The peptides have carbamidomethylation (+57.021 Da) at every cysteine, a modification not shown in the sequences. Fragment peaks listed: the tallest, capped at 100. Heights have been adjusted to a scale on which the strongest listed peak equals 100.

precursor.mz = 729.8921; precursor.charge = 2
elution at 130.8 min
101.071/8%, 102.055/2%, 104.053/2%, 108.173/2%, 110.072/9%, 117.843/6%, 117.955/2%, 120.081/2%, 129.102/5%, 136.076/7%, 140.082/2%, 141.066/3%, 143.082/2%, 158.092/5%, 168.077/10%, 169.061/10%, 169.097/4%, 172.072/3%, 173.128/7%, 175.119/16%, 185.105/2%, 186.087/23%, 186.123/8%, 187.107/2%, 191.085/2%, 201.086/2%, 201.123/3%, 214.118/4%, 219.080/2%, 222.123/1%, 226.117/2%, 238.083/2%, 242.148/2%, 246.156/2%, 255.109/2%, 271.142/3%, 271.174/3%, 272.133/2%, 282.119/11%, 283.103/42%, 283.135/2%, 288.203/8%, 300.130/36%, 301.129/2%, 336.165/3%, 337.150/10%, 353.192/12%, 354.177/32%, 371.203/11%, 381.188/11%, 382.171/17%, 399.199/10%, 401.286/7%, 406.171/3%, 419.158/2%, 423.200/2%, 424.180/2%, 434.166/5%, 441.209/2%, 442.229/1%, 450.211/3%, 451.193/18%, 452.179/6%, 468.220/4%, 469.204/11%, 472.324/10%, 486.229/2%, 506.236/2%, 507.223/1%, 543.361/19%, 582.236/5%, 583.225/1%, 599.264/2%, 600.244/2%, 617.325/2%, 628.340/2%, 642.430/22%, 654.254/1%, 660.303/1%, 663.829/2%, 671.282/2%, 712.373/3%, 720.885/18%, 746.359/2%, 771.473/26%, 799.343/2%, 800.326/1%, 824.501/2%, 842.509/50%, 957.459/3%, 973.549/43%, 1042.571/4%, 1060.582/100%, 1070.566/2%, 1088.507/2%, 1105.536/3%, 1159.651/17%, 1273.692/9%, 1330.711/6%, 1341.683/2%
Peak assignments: a1+ 101.07 | imm E 102.06 | imm M 104.05 | internal AA 143.08 | a2+ 158.09 | b2-H2O+ 168.08 | b2-NH3+ 169.06 | internal VS-H2O 169.10 | internal GN 172.07 | y1+ 175.12 | b2+ 186.09 | internal NV-CO 186.12 | internal VS 187.11 | internal SM-CO 191.09 | internal AE 201.09 | internal NV 214.12 | internal SM 219.08 | internal VAA 242.15 | internal GNV 271.14 | y2-NH3+ 271.17 | a3+ 272.13 | b3-H2O+ 282.12 | b3-NH3+ 283.10 | y2+ 288.20 | b3+ 300.13 | a4+ 371.20 | b4-H2O+ 381.19 | b4-NH3+ 382.17 | b4+ 399.20 | y3+ 401.29 | internal SMAE 419.16 | b5-H2O+ 468.22 | b5-NH3+ 469.20 | y4+ 472.32 | b5+ 486.23 | y5+ 543.36 | b6-H2O+ 599.26 | b6-NH3+ 600.24 | y12-H2O++ 628.34 | y6+ 642.43 | b7-NH3+ 671.28 | parent-H2O++ 720.89 | y7+ 771.47 | b8-H2O+ 799.34 | b8-NH3+ 800.33 | y8-H2O+ 824.50 | y8+ 842.51 | y9+ 973.55 | y10-H2O+ 1042.57 | y10+ 1060.58 | y11+ 1159.65 | y12+ 1273.69 | y13+ 1330.71
Sequence: QGNVSMAEVAAILR, probability 99%
Elemental formula: C61H107N19O20S
Theoretical neutral mass: 1457.7660 Da
Precursor error: +2.5 ppm
Intensity explained: 76%
Organism: Leishmania tarentolae

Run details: Species in the dataset: Leishmania tarentolae and Trypanosoma cruzi cruzi. Digestion: trypsin. The spectra come from Q Exactive, and fragmentation was by HCD.